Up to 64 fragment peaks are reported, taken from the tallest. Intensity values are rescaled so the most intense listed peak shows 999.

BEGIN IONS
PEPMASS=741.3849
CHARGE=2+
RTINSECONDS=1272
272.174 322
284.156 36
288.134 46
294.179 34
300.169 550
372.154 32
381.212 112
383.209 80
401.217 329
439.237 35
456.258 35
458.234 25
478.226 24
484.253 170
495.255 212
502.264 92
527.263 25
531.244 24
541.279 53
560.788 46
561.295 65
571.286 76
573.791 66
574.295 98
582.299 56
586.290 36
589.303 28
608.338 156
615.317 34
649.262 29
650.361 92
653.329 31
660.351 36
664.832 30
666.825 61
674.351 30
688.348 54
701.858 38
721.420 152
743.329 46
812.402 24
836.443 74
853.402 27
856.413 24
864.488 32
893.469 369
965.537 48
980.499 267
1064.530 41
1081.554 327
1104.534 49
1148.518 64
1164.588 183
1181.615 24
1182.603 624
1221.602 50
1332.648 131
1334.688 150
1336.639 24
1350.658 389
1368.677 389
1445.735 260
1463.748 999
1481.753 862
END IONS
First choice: IWTTSGDLLNSFK, probability 99%
Molecular formula: C68H104N16O21
Calculated monoisotopic mass: 1480.7562 Da
Precursor mass error: -0.6 ppm
Share of listed intensity explained: 68%
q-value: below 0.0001
Species: Saccharomyces cerevisiae
Order not shown by the fragments: F12-K13
Annotated peaks:
272.174 a2
288.134 WT internal
294.179 y2
300.169 b2
381.212 y3
383.209 b3-H2O
401.217 b3
478.226 y4-NH3
484.253 b4-H2O
495.255 y4
502.264 b4
541.279 y10^2
561.295 a5
571.286 b5-H2O
589.303 b5
608.338 y5
721.420 y6
743.329 b7-H2O
836.443 y7
856.413 b8-H2O
893.469 y8
980.499 y9
1064.530 y10-NH3
1081.554 y10
1164.588 y11-H2O
1182.603 y11
1350.658 y12-H2O
1368.677 y12
1481.753 prec

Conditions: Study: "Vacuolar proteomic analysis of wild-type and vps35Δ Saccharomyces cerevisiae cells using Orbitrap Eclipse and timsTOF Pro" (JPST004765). Organism(s): Saccharomyces cerevisiae. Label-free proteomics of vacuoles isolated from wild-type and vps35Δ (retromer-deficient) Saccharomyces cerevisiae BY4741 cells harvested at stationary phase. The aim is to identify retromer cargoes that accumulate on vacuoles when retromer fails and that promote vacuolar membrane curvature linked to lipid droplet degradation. Sample details: strain: BY4741; material: isolated vacuoles; genotype: vps35 deletion; time: stationary phase. Protease for the digest: trypsin.